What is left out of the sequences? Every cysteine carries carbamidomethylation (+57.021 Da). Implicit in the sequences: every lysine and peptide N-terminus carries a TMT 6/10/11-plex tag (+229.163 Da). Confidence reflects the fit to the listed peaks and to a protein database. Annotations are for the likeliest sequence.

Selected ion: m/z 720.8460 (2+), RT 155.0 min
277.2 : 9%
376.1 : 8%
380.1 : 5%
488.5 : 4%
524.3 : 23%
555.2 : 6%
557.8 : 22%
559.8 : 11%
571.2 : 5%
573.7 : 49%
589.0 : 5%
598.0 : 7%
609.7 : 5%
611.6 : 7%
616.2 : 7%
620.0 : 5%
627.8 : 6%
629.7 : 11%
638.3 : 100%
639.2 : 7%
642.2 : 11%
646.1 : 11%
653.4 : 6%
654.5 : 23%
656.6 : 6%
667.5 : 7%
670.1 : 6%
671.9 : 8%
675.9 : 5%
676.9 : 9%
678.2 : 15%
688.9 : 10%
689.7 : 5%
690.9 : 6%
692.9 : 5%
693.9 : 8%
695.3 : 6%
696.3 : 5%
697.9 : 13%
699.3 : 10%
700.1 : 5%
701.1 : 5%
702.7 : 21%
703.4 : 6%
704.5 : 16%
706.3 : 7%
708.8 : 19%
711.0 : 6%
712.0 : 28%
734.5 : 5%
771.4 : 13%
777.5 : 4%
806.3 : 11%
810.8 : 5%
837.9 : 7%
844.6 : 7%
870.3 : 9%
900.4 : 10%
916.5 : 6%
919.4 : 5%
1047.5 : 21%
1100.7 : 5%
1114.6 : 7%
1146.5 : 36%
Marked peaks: {"y7": 870.3, "b3": 571.2, "b4": 642.2, "b5": 771.4, "b6": 900.4, "b7": 1047.5, "b8": 1146.5, "y3-18": 376.1, "precursor-18^2": 712.0}
Candidates:
#1 NVQAEEM[Oxidation]VEF 0.99
Molecular formula: C59[13C]4H98N13[15N]O22S
Precursor mass error: -2.1 ppm
Matched intensity: 19%
Stretches of unproven order: N1-Q3, E9-F10

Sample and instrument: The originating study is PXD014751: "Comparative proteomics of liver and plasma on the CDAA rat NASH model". Species: Rattus norvegicus. Sample conditions: strain: Han Wistar (RjHan:WI); time: 12 weeks on diet; diet: CDAA and CSAA animals mixed in one TMT plex. Proteolysis: trypsin. Instrument and fragmentation method: Orbitrap Fusion Lumos, CID. Expect fragment mass errors of up to 0.5 m/z.